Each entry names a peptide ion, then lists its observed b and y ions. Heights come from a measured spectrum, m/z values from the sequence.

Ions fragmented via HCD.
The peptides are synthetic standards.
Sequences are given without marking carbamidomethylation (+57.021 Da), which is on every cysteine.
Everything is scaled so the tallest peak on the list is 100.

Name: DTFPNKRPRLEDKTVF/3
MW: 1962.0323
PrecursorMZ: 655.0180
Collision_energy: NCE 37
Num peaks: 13
166.09 100 y1
217.08 55 b2
265.15 19 y2
305.17 4 y5²⁺
364.15 4 b3
556.80 5 b9²⁺
677.86 34 b11²⁺
694.90 6 y11²⁺
735.38 96 b12²⁺
799.43 63 b13²⁺
800.45 54 y13²⁺
849.95 16 b14²⁺
873.99 10 y14²⁺

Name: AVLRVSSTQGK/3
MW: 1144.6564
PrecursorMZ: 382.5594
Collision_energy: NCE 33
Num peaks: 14
147.11 34 y1
171.11 17 b2
204.13 49 y2
220.65 2 b4²⁺
304.16 7 y6²⁺
332.19 7 y3
431.74 7 y8²⁺
433.24 7 y4
440.30 4 b4
488.28 100 y9²⁺
520.27 6 y5
537.82 18 y10²⁺
607.30 8 y6
706.37 7 y7

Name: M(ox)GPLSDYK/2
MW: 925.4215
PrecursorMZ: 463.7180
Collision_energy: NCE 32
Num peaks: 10
147.11 52 y1
205.06 23 b2
302.12 5 b3
310.18 100 y2
361.69 25 y6²⁺
425.20 11 y3
512.24 38 y4
625.32 22 y5
722.37 52 y6
779.39 36 y7